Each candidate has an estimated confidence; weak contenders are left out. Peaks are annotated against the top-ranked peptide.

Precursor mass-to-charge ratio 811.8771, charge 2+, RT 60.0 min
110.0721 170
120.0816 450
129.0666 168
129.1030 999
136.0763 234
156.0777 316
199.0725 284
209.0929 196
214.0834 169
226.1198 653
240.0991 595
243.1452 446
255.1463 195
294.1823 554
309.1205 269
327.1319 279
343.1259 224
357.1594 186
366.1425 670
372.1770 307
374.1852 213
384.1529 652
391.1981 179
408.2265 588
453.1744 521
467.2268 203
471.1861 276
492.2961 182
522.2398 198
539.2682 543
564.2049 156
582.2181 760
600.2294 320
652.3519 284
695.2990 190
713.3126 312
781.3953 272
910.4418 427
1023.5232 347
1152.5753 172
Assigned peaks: y2 +KF 294.1823, y3 +N 408.2265, y4 +M 539.2682, y5 +L 652.3519, y6 +E 781.3953, y7 +E 910.4418, y8 +L 1023.5232, y9 +E 1152.5753, b2 +(pyro)-QQ 240.0991, b3 +S 327.1319, b4 +G 384.1529, b5 +S 471.1861, b6 +E 600.2294, b7 +L 713.3126, y3-NH3 391.1981, y4-NH3 522.2398, b3-H2O 309.1205, b4-H2O 366.1425, b5-H2O 453.1744, b6-H2O 582.2181, b7-H2O 695.2990, internal-NK 243.1452, internal-ELE 372.1770, internal-MNK 374.1852, imm F 120.0816
Leading candidate: (pyro)-QQSGSELEELMNKF (99%)
Modifications: cyclisation to pyroglutamate on the N-terminus
Formula: C69H107N17O26S
Calculated mass: 1621.7294 Da
Error: +6.3 ppm
Matched intensity: 69%
Residues whose order the peaks leave open: Q1-Q2, K13-F14

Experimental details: Sample: Homo sapiens. Fragmentation by HCD.